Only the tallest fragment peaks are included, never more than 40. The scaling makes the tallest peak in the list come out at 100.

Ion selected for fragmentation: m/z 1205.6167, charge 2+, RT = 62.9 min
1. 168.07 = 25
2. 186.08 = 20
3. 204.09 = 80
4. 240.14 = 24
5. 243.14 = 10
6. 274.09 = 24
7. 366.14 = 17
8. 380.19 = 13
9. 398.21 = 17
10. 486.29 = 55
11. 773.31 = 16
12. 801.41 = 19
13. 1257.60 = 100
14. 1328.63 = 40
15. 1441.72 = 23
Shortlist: {"ELESPAAASLLAPMDLGEEPLEK": 0.90}
Modifications: none; Precursor mass error: +8.4 ppm; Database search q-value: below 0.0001; Species: Mus musculus; Observed mass: 2409.219 Da; Order taken from the database: E1-L2, E3-L10, P13-L16, G17-E19, P20-K23
Peaks accounted for: 240.14: PAA internal, 243.14: b2, 398.21: PAAAS internal, 486.29: y4, 801.41: y7, 1257.60: y11, 1328.63: y12, 1441.72: y13

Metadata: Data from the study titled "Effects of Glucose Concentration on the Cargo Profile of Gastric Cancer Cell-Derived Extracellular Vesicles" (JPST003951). The sample was sourced from Mus musculus. Proteins were digested with trypsin. Run on Q Exactive.